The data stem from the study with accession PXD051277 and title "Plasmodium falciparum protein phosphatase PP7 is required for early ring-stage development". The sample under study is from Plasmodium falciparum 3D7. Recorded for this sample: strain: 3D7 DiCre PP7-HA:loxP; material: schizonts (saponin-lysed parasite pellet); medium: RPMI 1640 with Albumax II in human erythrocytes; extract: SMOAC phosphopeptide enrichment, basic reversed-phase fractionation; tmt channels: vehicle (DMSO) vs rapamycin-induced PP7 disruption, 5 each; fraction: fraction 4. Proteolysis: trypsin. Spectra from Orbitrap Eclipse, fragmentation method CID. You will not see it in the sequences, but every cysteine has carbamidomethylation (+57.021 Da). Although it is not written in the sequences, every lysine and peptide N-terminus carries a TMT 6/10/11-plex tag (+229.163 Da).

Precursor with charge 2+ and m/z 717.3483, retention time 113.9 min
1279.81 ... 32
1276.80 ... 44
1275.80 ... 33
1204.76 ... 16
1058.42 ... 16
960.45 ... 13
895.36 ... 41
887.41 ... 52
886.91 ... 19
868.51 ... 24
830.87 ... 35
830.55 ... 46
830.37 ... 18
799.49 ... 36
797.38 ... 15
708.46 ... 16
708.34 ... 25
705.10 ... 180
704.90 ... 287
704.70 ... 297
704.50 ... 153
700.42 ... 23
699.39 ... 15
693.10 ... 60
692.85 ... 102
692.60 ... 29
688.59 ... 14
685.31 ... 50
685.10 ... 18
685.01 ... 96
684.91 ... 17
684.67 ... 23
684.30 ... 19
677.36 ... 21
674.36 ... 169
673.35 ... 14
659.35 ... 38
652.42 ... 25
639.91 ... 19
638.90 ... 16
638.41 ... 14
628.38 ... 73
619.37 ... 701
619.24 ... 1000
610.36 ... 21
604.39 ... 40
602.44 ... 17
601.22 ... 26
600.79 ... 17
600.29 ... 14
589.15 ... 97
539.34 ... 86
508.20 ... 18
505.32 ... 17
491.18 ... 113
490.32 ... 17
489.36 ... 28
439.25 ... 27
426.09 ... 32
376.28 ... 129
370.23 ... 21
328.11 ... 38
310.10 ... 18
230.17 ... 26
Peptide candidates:
- AS[Phospho]S[Phospho]FIYK: very likely
Molecular formula: C55[13C]8H100N10[15N]2O21P2
Calculated monoisotopic mass: 1432.6810 Da
Explained intensity: 10%
Bond coverage: 4 of 6
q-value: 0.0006
Source protein: YrhK domain-containing protein (PF3D7_1437500, Q8IL91)
Protein positions: 45-51
Protein's organism: Plasmodium falciparum
Neutral mass: 1432.682 Da
Stretches of unproven order: A1-S3
Fragment assignments: 376.28 -> y1 +K, 539.34 -> y2 +Y, 652.42 -> y3 +I, 799.49 -> y4 +F, 895.36 -> b5, 1058.42 -> b6 +Y, 868.51 -> y5-H3PO4, 370.23 -> b2-H3PO4, 684.30 -> b4-H3PO4, 797.38 -> b5-H3PO4, 960.45 -> b6-H3PO4, 708.34 -> p-H2O(2+), 230.17 -> tag ion